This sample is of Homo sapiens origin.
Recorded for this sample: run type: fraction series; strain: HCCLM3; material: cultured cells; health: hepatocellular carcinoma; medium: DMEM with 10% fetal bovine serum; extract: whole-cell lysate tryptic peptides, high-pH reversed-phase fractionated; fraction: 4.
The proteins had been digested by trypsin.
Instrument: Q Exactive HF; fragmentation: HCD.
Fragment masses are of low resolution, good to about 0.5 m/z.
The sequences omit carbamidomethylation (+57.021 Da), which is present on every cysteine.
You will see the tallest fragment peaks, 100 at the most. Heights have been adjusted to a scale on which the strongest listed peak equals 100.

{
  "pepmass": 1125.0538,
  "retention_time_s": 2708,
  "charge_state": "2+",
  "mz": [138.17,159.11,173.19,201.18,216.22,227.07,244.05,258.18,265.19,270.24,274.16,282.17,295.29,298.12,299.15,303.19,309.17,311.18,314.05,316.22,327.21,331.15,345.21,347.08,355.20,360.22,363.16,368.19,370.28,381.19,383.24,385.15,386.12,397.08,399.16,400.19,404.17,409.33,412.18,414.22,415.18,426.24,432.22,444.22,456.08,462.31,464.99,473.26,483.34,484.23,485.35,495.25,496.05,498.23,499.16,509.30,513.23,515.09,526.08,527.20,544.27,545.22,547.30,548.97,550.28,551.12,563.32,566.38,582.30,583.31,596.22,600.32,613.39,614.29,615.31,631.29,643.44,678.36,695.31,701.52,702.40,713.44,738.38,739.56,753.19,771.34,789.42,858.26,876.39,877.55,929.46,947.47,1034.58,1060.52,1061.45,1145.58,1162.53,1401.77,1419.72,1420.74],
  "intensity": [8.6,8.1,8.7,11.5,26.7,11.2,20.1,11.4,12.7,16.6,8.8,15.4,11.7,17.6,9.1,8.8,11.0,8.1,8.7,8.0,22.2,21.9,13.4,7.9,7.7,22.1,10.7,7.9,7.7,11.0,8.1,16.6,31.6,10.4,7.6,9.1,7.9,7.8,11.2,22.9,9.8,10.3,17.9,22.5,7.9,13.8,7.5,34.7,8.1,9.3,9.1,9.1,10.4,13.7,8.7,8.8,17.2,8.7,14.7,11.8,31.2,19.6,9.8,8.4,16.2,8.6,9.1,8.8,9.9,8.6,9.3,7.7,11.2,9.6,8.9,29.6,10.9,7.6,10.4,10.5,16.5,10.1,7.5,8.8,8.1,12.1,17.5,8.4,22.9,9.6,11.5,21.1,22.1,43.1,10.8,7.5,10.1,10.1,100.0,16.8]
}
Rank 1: LSQDTVSVPCQSASSASALGGVK
Est. probability: 0.99
Modifications: only the fixed ones
Formula: C92H157N27O36S
Cleavages seen: 15 of 22
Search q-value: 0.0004
Taxon: Homo sapiens
Cleavage: one end was not made by the enzyme
Order taken from the database: L1-S2, Q3-D4, V6-V8, P9-C10, G21-K23
Peak identities: y3 = 303.19; y4 = 360.22; y5 = 473.26; y6 = 544.27; y7 = 631.29; y8 = 702.40; y9 = 789.42; y10 = 876.39; y11 = 947.47; y12 = 1034.58; y13 = 1162.53; y15 = 1419.72; b2 = 201.18; b4 = 444.22; b5 = 545.22; y7-H2O = 613.39; y11-H2O = 929.46; y13-NH3 = 1145.58; b3-H2O = 311.18; b4-H2O = 426.24; a2 = 173.19; y10 isotope = 877.55; y15 isotope = 1420.74